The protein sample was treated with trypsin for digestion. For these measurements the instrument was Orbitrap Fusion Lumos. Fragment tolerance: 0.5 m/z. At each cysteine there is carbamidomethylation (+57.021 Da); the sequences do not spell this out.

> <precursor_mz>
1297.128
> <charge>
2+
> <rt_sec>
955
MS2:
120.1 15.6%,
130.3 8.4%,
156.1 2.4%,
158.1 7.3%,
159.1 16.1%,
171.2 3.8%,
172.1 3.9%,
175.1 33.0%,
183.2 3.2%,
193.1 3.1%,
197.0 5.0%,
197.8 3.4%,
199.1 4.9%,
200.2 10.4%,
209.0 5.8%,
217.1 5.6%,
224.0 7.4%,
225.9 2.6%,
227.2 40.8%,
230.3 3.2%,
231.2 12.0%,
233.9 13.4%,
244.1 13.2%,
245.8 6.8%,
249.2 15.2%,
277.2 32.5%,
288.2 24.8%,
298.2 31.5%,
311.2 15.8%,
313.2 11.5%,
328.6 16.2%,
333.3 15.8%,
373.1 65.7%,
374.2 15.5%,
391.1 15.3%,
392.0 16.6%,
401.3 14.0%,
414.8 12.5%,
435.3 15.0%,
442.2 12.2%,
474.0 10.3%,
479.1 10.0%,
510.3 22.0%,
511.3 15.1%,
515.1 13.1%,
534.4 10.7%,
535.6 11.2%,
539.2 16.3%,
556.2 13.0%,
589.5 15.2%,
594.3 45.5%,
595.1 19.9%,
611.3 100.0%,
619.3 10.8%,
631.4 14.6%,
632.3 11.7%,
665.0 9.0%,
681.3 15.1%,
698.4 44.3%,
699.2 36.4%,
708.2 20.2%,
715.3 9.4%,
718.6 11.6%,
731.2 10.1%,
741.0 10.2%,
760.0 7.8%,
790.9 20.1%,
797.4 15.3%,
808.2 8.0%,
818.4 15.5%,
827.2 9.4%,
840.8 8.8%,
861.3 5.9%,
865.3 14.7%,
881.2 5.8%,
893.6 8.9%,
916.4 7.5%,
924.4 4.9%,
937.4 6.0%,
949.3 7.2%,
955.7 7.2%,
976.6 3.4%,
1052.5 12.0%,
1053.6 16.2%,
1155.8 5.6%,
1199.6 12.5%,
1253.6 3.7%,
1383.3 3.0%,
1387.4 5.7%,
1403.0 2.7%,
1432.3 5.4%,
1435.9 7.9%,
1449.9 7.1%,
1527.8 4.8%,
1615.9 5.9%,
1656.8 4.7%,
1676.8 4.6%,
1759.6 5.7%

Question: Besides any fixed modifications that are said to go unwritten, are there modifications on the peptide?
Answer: No.

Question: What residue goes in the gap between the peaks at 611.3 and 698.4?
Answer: Spacing 87.1 -> serine (S), residue mass 87.0.

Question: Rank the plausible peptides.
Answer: EFNFPEAGSSSGALFPSAVSPPELR [very high, 99%]

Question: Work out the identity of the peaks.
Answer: y1 +R at 175.1, y2 +L at 288.2, y5 +PPE at 611.3, y6 +S at 698.4, y7 +V at 797.4, y9 +SA at 955.7, y10 +P at 1052.5, y11 +F at 1199.6, y15 at 1527.8, y16²⁺ +S at 808.2, b2 +EF at 277.2, b3 +N at 391.1, y1-NH3 at 158.1, y5-NH3 at 594.3, y6-NH3 at 681.3, y9-H2O at 937.4, b3-H2O at 373.1, b7-NH3 at 818.4, a2 at 249.2, a4 at 510.3, a13 at 1253.6, immonium F at 120.1, y5-NH3+i at 595.1

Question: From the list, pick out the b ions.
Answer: b2 and b3.

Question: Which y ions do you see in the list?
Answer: y1, y2, y5, y6, y7, y9, y10, y11, y15 and y16.

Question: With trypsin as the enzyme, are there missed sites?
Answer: It has none.